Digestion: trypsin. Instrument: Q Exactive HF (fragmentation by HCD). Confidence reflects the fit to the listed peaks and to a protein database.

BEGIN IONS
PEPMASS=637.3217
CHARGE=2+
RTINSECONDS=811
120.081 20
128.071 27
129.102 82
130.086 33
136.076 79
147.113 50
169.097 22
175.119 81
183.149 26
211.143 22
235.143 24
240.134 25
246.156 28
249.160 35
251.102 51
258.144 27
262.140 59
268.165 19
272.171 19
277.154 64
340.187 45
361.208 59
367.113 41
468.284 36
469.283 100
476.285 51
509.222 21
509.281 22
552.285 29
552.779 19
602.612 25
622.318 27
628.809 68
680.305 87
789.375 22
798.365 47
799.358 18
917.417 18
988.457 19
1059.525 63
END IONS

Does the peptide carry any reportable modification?
None.

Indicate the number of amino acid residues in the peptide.
12 amino acid residues.

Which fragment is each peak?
[(175.119, "y1"), (246.156, "y2"), (789.375, "y7"), (917.417, "y8"), (988.457, "y9"), (1059.525, "y10"), (268.165, "b3-H2O"), (628.809, "precursor-NH3 2+")]

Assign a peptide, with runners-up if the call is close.
LTAAQDDLEAAR (99%)

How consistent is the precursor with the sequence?
The calculated value is m/z 637.3228, and the resulting error is -1.7 ppm.